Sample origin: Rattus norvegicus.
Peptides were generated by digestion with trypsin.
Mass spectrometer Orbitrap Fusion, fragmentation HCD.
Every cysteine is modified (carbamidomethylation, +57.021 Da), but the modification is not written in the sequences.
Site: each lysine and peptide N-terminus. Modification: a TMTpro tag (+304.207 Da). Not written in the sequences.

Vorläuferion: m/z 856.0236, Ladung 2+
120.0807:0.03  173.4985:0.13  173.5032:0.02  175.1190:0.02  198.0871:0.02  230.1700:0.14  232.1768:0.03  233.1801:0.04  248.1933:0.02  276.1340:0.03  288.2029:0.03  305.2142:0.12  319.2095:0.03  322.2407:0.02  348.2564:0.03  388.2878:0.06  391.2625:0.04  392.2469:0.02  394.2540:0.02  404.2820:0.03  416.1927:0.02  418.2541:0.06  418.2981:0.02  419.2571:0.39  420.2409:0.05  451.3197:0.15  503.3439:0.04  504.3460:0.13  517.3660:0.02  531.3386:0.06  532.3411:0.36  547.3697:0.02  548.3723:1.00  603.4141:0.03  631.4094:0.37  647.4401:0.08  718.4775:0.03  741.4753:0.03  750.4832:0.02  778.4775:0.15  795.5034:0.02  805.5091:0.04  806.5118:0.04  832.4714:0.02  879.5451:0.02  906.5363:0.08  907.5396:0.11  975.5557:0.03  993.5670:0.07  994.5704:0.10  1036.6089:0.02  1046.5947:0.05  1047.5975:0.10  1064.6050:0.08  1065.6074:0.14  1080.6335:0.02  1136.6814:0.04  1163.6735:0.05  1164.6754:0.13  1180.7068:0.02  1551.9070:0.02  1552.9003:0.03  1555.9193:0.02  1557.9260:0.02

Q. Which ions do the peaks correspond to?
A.
451.32  y1 +K
548.37  y2 +P
647.44  y3 +V
718.48  y4 +A
805.51  y5 +S
1080.63  y7 +FQ
419.26  b1 +N
532.34  b2 +I
631.41  b3 +V
778.48  b4 +F
906.54  b5 +Q
993.57  b6 +S
1064.61  b7 +A
1163.67  b8 +V
394.25  y5-H2O++
975.56  b6-H2O
1046.59  b7-H2O
391.26  a1
504.35  a2
603.41  a3
750.48  a4
1036.61  a7
276.13  internal FQ
120.08  immonium F
305.21  intact tag

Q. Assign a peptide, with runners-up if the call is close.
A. NIVFQSAVPK (prob. 0.99)